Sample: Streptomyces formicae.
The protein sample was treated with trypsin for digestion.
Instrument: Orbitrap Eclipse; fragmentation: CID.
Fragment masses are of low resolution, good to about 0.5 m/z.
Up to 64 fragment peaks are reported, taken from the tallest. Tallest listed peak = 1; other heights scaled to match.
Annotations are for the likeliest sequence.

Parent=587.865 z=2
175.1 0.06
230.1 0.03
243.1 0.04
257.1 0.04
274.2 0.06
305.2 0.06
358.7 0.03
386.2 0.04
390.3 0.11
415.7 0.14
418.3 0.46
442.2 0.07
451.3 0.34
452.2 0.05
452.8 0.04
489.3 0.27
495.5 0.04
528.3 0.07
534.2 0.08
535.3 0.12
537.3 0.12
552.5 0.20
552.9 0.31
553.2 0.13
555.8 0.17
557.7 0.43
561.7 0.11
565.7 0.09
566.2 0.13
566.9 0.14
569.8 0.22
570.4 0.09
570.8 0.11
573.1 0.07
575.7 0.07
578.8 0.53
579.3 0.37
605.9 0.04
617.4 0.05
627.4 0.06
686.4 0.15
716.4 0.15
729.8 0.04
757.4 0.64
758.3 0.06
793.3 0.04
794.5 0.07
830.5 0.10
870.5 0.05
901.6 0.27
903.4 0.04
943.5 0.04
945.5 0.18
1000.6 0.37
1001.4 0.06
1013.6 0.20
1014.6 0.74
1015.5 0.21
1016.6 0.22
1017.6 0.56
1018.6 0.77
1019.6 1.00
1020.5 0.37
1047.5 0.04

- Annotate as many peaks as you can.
  175.1 = y(1) +R; 274.2 = y(2) +V; 230.1 = y(4)++ +NA; 686.4 = y(6) +VQ; 757.4 = y(7) +A; 418.3 = b(1) +[TMTpro]-I; 489.3 = b(2) +A; 716.4 = b(4) +VQ; 830.5 = b(5) +N; 901.6 = b(6) +A; 1000.6 = b(7) +V; 257.1 = y(2)-NH3; 442.2 = y(4)-NH3; 570.4 = b(3)-H2O; 390.3 = a(1); 578.8 = precursor-H2O++; 758.3 = y(7) iso1; 1001.4 = b(7) iso1

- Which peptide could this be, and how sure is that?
  - [TMTpro]-IAVQNAVR | firm

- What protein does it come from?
  Ribose ABC transport system, permease protein RbsC (KY5_6279c, A0A291QIE5), residues 614 to 621.

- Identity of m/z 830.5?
  Peak at m/z 830.5, assigned b(5): the first 5 residues (IAVQN), charge 1+.

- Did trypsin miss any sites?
  The peptide contains none.

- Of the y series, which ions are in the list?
  y1, y2, y4, y6 and y7.